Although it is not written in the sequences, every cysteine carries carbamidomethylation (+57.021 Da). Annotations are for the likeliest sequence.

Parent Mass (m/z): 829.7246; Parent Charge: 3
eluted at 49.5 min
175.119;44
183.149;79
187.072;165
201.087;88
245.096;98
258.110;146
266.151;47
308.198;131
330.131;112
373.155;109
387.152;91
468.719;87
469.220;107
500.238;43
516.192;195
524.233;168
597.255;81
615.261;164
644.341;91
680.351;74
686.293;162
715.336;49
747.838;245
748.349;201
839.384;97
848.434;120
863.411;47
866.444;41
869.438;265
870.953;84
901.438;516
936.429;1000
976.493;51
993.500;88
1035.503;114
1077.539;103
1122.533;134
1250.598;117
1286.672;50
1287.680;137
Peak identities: {"175.119": "y1", "187.072": "b2", "201.087": "internal AE", "245.096": "internal PM(+15.99)", "258.110": "b3", "266.151": "internal APP", "308.198": "internal PPL", "330.131": "internal AEE", "373.155": "internal PM(+15.99)GA", "387.152": "b4", "468.719": "y8^2", "500.238": "internal PSIDS", "516.192": "b5", "524.233": "y4", "597.255": "b6-H2O", "615.261": "b6", "686.293": "b7", "747.838": "y14^2", "839.384": "y7", "869.438": "y17-CH4SO^2", "901.438": "y17^2", "936.429": "y8", "993.500": "b10", "1035.503": "y9", "1122.533": "y10", "1250.598": "y12"}
Best match: DAAEEVAPPLPM(+15.99)GASVPSIDSMMR [99%]
Mods: oxidation on M12 | Chemical formula: C104H171N27O37S3 | Theoretical neutral mass: 2486.1491 Da | Precursor error: +1.1 ppm | Taxon: Homo sapiens | Order taken from the database: D1-A2, P8-L10, P11-M12, G13-A14, S18-D20, S21-M23

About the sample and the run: The sample analysed here came from Homo sapiens. Protein digestion was performed with trypsin. MS2 fragmentation method: HCD.